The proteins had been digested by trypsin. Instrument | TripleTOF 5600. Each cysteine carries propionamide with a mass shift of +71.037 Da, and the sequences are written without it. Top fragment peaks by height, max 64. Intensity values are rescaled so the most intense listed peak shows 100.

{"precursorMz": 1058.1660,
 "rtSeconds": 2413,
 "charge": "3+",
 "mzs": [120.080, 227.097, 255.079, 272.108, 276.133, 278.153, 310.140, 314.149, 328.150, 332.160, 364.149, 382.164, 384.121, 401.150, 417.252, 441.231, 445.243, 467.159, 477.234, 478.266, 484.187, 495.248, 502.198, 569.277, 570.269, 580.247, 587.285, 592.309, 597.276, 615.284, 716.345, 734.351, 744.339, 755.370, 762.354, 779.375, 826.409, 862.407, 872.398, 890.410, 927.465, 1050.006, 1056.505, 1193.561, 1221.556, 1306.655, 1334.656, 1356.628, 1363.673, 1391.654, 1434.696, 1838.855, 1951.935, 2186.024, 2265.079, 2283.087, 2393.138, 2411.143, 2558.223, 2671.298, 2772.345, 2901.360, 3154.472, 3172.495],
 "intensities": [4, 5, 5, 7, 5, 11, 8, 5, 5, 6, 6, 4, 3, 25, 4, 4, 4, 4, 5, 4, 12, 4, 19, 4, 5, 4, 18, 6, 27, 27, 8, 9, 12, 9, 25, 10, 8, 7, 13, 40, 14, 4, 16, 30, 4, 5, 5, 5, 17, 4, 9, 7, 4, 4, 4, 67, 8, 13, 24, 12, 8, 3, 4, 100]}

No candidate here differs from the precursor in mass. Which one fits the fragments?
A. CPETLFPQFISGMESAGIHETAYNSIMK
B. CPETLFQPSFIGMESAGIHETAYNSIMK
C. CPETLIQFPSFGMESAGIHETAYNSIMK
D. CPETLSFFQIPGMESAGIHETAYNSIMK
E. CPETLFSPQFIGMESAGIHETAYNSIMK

B - CPETLFQPSFIGMESAGIHETAYNSIMK. Matched b and y ions per candidate: 26 for A, 31 for B, 23 for C, 23 for D and 28 for E.

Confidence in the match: 99%
Peaks accounted for:
mz,ion
278.153,y2 +MK
478.266,y4 +SI
592.309,y5 +N
755.370,y6 +Y
826.409,y7 +A
927.465,y8 +T
1056.505,y9 +E
1193.561,y10 +H
597.276,y10²⁺
1306.655,y11 +I
1363.673,y12 +G
1434.696,y13 +A
1838.855,y17
1951.935,y18 +I
1050.006,y19²⁺ +F
2186.024,y20 +S
2283.087,y21 +P
2411.143,y22 +Q
2558.223,y23 +F
2671.298,y24 +L
2772.345,y25 +T
2901.360,y26 +E
272.108,b2 +CP
401.150,b3 +E
502.198,b4 +T
615.284,b5 +L
762.354,b6 +F
890.410,b7 +Q
1221.556,b10 +PSF
1334.656,b11 +I
1391.654,b12 +G
2265.079,y21-H2O
2393.138,y22-H2O
484.187,b4-H2O
744.339,b6-H2O
872.398,b7-H2O
587.285,a5
734.351,a6
3172.495,prec
276.133,int FQ
310.140,int PET-H2O
314.149,int PSF-H2O
328.150,int PET
332.160,int PSF
445.243,int PSFI
120.080,F immonium